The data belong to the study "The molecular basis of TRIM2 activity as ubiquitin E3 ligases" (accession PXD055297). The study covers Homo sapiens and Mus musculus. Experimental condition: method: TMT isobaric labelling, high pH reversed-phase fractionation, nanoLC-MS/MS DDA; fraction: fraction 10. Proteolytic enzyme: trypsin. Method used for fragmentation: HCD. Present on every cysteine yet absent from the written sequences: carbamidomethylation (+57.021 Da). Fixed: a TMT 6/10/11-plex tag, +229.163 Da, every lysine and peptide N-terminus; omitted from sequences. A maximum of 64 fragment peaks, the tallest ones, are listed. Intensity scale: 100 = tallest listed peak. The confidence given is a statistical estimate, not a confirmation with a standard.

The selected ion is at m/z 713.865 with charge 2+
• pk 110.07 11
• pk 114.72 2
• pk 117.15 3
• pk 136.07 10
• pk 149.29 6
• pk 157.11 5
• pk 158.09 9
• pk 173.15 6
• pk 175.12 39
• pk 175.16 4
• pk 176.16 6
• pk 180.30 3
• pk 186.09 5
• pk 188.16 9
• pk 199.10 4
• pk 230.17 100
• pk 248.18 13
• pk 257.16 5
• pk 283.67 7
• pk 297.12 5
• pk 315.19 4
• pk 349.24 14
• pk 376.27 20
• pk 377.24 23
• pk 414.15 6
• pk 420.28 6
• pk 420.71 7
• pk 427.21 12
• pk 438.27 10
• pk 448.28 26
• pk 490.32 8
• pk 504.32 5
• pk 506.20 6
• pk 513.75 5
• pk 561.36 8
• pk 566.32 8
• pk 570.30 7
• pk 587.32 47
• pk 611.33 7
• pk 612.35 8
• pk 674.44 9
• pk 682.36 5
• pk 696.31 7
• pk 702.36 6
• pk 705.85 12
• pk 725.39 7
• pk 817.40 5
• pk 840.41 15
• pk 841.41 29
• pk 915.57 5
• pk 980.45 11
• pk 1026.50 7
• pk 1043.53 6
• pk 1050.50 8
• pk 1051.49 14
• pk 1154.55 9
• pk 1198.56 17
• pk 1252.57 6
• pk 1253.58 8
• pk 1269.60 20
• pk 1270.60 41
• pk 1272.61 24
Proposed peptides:
#1 FAYNDQGQVR	near certain, 99%
Mods: only the fixed ones
Molecular formula: C60[13C]4H96N17[15N]O19
Share of listed intensity explained: 44%
Cleavages seen: 6 of 9
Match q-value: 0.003
Neutral mass: 1425.715 Da
Fragment assignments:
mz,ion
230.17,whole tag
587.32,y5
175.12,y1
448.28,b2
377.24,b1
840.41,b5
349.24,a1
136.07,Imm-Y
158.09,y1-NH3
1050.50,y9
725.39,b4
611.33,b3
570.30,y5-NH3
420.28,a2
702.36,y6
257.16,y2-NH3
157.11,y1-H2O